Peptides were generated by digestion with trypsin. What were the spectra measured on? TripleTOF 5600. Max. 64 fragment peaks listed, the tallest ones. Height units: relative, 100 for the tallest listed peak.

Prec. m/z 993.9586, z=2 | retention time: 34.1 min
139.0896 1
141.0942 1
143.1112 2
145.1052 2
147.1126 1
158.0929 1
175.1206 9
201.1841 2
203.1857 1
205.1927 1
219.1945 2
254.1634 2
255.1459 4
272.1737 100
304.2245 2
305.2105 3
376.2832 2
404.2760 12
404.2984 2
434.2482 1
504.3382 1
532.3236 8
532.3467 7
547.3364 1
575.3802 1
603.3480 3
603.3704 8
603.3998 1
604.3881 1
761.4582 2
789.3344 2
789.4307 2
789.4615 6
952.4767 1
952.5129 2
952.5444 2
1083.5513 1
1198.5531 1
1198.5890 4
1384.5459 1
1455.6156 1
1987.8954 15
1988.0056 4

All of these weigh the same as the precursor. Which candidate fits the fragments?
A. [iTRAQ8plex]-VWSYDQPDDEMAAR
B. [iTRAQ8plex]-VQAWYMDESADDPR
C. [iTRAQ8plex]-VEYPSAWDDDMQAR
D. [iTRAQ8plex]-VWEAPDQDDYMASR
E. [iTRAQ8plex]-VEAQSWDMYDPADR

It's B: [iTRAQ8plex]-VQAWYMDESADDPR. Counting the matched b and y ions gives 3 for A, 11 for B, 2 for C, 2 for D and 2 for E.

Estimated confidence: 99%
Peak labels:
y1-NH3: 158.0929
y1: 175.1206
y2-NH3: 255.1459
y2: 272.1737
cleaved tag: 305.2105
a1: 376.2832
b1: 404.2760
a2: 504.3382
b2: 532.3467
a3: 575.3802
b3: 603.3704
a4: 761.4582
y7: 789.3344
b4: 789.4615
b5: 952.5129
b6: 1083.5513
b7: 1198.5890
y11: 1384.5459